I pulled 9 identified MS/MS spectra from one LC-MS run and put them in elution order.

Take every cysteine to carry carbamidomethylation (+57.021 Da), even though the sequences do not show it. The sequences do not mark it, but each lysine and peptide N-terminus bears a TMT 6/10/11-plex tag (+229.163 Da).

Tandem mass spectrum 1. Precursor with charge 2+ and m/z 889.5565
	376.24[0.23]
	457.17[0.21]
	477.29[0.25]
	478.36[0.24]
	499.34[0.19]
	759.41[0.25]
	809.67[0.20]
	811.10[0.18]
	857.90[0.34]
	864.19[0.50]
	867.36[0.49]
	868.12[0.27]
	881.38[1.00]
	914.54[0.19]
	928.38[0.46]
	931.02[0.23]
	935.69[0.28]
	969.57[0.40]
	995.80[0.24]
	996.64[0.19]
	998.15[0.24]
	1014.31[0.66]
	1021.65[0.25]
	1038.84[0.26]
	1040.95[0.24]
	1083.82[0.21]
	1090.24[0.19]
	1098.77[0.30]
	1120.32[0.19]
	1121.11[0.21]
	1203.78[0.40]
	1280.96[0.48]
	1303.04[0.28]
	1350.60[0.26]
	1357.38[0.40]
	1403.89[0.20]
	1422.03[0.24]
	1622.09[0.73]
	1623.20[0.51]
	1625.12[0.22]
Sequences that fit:
- LRPVNPNPLATK (prob. 0.90)
Theoretical neutral mass: 1777.0980 Da
Peaks accounted for: 376.24 -> y1; 477.29 -> y2; 499.34 -> b2; 809.67 -> b5; 881.38 -> prec-NH3 2+; 969.57 -> y7; 1083.82 -> y8

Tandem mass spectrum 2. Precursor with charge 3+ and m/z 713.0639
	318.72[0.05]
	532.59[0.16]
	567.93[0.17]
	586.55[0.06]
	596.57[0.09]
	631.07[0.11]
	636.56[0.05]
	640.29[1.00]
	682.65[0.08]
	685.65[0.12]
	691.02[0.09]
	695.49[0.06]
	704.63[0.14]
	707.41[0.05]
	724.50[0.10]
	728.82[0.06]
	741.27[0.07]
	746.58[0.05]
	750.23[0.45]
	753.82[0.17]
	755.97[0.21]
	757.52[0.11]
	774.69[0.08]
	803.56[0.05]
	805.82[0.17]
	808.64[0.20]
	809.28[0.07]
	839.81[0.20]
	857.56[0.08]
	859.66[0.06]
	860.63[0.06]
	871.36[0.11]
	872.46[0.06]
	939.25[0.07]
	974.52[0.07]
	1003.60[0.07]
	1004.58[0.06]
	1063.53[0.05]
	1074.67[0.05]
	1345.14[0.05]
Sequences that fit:
- GLVHIWQAGSFPITPER (prob. 0.90)
Theoretical neutral mass: 2136.1683 Da
Peaks accounted for: 318.72 -> b4 2+; 532.59 -> b7 2+; 567.93 -> b8 2+; 596.57 -> b9 2+; 631.07 -> b10-H2O 2+; 636.56 -> b4; 640.29 -> b10 2+; 704.63 -> b11-H2O 2+; 859.66 -> y7; 1003.60 -> y9; 1063.53 -> b7; 1074.67 -> y10

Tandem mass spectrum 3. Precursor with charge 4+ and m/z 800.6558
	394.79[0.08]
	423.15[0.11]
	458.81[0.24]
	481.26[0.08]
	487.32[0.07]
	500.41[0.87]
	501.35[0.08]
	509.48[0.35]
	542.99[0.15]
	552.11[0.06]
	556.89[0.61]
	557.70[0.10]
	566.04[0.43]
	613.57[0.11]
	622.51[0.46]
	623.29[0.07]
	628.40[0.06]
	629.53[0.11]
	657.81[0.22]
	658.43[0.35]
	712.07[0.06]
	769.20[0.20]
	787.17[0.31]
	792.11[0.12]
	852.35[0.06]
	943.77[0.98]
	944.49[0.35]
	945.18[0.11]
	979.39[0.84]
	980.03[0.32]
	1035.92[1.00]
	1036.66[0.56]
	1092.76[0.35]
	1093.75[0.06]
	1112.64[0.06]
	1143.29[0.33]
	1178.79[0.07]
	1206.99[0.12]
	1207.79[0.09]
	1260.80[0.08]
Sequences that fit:
- GGHFCGATLIAPNFVMSAAHCVANVNVR (prob. 0.90)
Theoretical neutral mass: 3198.5840 Da
Peaks accounted for: 394.79 -> b5 2+; 423.15 -> b6 2+; 458.81 -> b7 2+; 481.26 -> b3; 487.32 -> y4; 509.48 -> b8 2+; 566.04 -> b9 2+; 613.57 -> b10-H2O 2+; 622.51 -> b10 2+; 628.40 -> b4; 629.53 -> y17 3+; 657.81 -> b11 2+; 943.77 -> y17 2+; 979.39 -> y18 2+; 1035.92 -> y19 2+; 1112.64 -> b9-H2O; 1206.99 -> y23 2+

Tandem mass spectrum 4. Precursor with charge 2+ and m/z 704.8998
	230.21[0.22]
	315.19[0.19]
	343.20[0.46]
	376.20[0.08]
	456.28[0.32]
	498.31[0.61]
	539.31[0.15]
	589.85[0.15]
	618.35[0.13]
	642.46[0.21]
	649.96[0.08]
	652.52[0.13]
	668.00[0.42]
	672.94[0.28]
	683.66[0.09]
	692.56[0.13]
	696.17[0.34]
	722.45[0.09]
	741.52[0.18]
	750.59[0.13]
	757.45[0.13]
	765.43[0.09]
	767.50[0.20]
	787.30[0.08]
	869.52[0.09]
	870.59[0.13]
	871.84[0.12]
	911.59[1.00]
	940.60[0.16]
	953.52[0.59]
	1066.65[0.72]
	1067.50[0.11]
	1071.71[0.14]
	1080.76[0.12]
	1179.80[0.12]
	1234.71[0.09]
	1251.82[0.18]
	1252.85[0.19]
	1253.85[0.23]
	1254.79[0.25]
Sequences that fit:
- ILWVQAMYR (prob. 0.99)
Theoretical neutral mass: 1407.7900 Da
Peaks accounted for: 315.19 -> a1; 343.20 -> b1; 456.28 -> b2; 642.46 -> b3; 668.00 -> y5; 696.17 -> prec-H2O 2+; 741.52 -> b4; 767.50 -> y6; 869.52 -> b5; 940.60 -> b6; 953.52 -> y7; 1066.65 -> y8; 1067.50 -> y8 isotope; 1071.71 -> b7; 1234.71 -> b8

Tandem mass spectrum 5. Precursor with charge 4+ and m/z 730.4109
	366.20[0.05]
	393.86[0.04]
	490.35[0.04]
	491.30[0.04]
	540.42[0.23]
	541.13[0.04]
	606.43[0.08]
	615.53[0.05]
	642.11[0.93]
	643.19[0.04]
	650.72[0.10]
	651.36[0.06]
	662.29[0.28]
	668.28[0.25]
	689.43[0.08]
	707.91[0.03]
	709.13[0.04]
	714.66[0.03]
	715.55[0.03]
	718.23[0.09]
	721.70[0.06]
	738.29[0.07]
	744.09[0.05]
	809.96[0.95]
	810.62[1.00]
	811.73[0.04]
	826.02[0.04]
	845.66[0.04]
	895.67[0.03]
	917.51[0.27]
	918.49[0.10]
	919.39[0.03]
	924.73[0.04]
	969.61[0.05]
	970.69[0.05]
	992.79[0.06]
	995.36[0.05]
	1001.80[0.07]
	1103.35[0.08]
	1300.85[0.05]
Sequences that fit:
- MSQLPMPGGTAPSPLRPWAPQIK (prob. 0.90)
Theoretical neutral mass: 2917.6076 Da
Peaks accounted for: 540.42 -> y12 3+; 642.11 -> b11-H2O 2+; 650.72 -> b11 2+; 662.29 -> y17-H2O 3+; 668.28 -> y17 3+; 689.43 -> b4; 714.66 -> y4; 718.23 -> y10 2+; 809.96 -> y12 2+; 845.66 -> y13 2+; 917.51 -> b6; 918.49 -> b6 isotope; 924.73 -> y15 2+; 992.79 -> y17-H2O 2+; 1001.80 -> y17 2+; 1103.35 -> b19 2+; 1300.85 -> b11

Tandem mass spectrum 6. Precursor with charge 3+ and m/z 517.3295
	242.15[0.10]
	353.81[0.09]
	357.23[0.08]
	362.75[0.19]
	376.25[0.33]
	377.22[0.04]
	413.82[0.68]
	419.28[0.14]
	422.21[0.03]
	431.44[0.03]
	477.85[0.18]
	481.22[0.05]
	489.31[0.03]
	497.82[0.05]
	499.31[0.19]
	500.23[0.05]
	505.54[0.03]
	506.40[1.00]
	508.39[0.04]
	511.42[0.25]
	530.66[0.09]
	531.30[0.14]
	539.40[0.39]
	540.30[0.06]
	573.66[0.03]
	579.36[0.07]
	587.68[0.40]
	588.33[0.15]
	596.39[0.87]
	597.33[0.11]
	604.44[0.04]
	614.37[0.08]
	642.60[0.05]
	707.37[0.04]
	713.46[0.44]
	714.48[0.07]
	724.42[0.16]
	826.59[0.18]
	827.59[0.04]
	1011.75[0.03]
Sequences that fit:
- LLSAVLQGYK (prob. 0.99)
Theoretical neutral mass: 1548.9645 Da
Peaks accounted for: 357.23 -> b5 2+; 362.75 -> y4 2+; 376.25 -> y1; 377.22 -> y1 isotope; 413.82 -> b6 2+; 419.28 -> y5 2+; 477.85 -> b7 2+; 506.40 -> b8 2+; 511.42 -> prec-H2O 3+; 539.40 -> y2; 540.30 -> y2 isotope; 587.68 -> b9 2+; 596.39 -> y3; 597.33 -> y3 isotope; 604.44 -> y9 2+; 614.37 -> b4; 707.37 -> y4-NH3; 713.46 -> b5; 714.48 -> b5 isotope; 724.42 -> y4; 826.59 -> b6; 827.59 -> b6 isotope; 1011.75 -> b8

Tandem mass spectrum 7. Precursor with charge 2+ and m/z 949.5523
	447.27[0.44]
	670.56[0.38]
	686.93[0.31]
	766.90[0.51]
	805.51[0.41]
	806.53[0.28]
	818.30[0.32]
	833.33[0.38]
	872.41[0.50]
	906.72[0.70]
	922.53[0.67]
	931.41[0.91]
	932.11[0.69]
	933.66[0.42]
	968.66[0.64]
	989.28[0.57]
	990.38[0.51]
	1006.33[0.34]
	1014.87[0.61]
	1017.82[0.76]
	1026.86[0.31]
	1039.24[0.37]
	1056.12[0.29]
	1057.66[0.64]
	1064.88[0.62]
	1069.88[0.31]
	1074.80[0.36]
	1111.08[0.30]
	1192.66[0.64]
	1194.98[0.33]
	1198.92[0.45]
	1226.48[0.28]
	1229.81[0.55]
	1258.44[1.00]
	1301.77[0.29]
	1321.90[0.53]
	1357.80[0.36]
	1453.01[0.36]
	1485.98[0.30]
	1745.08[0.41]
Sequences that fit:
- ALQQFLYVQMAK (prob. 0.90)
Theoretical neutral mass: 1897.0901 Da
Peaks accounted for: 447.27 -> y2; 670.56 -> b4; 805.51 -> y5; 968.66 -> y6; 1192.66 -> b8

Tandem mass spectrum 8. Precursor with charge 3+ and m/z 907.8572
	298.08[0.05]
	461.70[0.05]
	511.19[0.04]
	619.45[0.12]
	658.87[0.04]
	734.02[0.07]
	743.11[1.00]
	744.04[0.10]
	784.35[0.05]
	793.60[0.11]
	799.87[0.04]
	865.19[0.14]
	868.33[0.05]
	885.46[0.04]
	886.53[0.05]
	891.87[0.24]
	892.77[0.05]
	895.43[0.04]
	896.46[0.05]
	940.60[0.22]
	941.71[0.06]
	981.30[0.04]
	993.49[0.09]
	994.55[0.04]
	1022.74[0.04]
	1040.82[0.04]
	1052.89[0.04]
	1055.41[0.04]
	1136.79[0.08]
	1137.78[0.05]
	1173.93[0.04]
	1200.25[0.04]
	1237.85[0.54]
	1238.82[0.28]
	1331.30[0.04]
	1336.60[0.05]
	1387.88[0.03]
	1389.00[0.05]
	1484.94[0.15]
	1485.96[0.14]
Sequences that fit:
- APILQSTPVTPPPLSPAFGGTSK (prob. 0.90)
Theoretical neutral mass: 2720.5518 Da
Peaks accounted for: 619.45 -> b10 2+; 658.87 -> b11-H2O 2+; 734.02 -> y13-H2O 2+; 743.11 -> y13 2+; 793.60 -> y14 2+; 865.19 -> b15 2+; 891.87 -> y16 2+; 896.46 -> y7; 940.60 -> b7; 941.71 -> b7 isotope; 993.49 -> y8; 994.55 -> y8 isotope; 1022.74 -> b18 2+; 1040.82 -> y19-H2O 2+; 1136.79 -> b9; 1137.78 -> b9 isotope; 1173.93 -> b22 2+; 1237.85 -> b10; 1238.82 -> b10 isotope; 1387.88 -> y12; 1484.94 -> y13; 1485.96 -> y13 isotope

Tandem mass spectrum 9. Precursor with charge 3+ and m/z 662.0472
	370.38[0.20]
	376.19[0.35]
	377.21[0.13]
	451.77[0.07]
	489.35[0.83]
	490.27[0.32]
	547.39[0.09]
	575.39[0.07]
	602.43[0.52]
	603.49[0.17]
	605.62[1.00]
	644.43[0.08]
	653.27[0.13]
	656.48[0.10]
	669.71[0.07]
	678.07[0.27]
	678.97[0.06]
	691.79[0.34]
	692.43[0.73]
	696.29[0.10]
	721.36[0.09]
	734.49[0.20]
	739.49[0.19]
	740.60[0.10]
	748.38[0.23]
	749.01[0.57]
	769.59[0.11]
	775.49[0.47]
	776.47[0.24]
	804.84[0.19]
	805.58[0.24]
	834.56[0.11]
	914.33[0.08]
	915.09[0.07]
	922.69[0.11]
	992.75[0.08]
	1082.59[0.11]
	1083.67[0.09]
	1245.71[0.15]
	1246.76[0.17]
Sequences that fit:
- FAVLDFCYHLLK (prob. 0.90)
Theoretical neutral mass: 1983.1058 Da
Peaks accounted for: 370.38 -> y4 2+; 376.19 -> y1; 451.77 -> y5 2+; 489.35 -> y2; 490.27 -> y2 isotope; 547.39 -> b3; 602.43 -> y3; 603.49 -> y3 isotope; 605.62 -> y7 2+; 691.79 -> b9 2+; 739.49 -> y4; 740.60 -> y4 isotope; 748.38 -> b10 2+; 775.49 -> b5; 776.47 -> b5 isotope; 804.84 -> b11 2+ or y11 2+; 1082.59 -> b7; 1083.67 -> b7 isotope; 1245.71 -> b8

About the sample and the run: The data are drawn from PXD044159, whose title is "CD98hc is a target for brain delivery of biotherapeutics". Sampled organism(s): Homo sapiens. For digestion, trypsin was used. Acquisition: CID on Orbitrap Fusion. Fragment m/z values are accurate only to about 0.5.